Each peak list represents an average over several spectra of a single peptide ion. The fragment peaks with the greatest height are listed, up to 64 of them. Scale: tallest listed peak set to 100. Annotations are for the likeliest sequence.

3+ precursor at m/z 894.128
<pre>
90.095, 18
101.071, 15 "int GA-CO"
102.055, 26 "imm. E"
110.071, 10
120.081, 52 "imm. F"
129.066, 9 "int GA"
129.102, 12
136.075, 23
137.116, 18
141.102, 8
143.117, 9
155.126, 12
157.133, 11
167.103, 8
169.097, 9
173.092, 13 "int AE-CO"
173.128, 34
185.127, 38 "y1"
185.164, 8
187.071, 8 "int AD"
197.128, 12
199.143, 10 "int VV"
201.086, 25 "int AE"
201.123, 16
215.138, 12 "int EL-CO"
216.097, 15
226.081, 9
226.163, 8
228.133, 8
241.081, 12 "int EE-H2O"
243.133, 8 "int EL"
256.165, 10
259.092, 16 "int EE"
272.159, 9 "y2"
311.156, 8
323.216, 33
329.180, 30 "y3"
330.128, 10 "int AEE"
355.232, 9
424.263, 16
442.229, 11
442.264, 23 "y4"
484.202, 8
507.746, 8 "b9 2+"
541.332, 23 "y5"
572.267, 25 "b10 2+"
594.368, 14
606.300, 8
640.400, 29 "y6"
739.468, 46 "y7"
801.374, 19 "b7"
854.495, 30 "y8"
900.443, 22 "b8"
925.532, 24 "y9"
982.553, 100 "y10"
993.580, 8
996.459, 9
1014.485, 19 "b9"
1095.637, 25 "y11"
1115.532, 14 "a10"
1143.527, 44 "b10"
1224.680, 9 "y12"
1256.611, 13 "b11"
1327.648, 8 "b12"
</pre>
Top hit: FGSVR(+10)DEVNELAEELGADVVVIGSR(+10) (99%)
Theoretical neutral mass: 2679.3619 Da
Bonds covered: 18 of 24
Protein match: Universal stress protein UP12 (uspG, P39177)
Location: 90-114
Species: Escherichia coli

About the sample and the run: Sample origin: Escherichia coli. These are HCD spectra.